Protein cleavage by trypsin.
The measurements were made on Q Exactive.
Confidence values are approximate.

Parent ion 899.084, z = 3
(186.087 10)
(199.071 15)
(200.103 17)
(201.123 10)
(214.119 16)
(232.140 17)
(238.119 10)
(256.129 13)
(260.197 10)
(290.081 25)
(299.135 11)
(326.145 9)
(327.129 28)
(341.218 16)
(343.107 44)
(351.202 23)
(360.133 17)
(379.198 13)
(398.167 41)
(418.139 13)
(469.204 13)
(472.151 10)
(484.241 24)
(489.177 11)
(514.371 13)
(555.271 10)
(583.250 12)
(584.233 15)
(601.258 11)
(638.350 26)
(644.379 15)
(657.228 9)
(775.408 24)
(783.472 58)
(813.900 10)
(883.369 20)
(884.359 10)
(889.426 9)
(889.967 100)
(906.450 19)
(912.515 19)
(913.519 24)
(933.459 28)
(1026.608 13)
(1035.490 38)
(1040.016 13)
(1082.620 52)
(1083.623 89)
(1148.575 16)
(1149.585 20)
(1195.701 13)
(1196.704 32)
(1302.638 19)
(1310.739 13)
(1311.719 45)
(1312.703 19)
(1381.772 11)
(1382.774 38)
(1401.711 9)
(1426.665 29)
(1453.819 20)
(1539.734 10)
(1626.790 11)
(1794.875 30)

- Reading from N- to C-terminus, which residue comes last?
  Lysine, symbol K.

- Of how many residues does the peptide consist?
  Number of residues: 25.

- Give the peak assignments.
    200.103 b2
  214.119 internal GGV
  238.119 internal PAS-H2O
  256.129 internal PAS
  260.197 y2
  343.107 b3-NH3
  360.133 b3
  418.139 internal C[+57.0215]EQ
  472.151 b4-NH3
  484.241 internal PASID
  489.177 b4
  638.350 y6
  657.228 b6-NH3
  775.408 y7
  813.900 y14++
  883.369 b9-H2O
  884.359 b9-NH3
  889.426 y8-NH3
  906.450 y8
  933.459 y17++
  1035.490 y9
  1040.016 y20++
  1148.575 y10
  1149.585 y10 13C
  1426.665 y12
  1626.790 y14
  1794.875 y16

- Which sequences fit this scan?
  QAC[+57.0215]EQGGVAPASIDYIEMHGSSFLK
Match probability: 0.99
Also possible: none in contention
Looks chimeric with: QGSAAADIGLEPGDIILR (2+), giving b2 186.087, y4 514.371, b7 601.258, y7 783.472, y8 912.515, y10 1082.620, y11 1195.701, y12 1310.739, y13 1381.772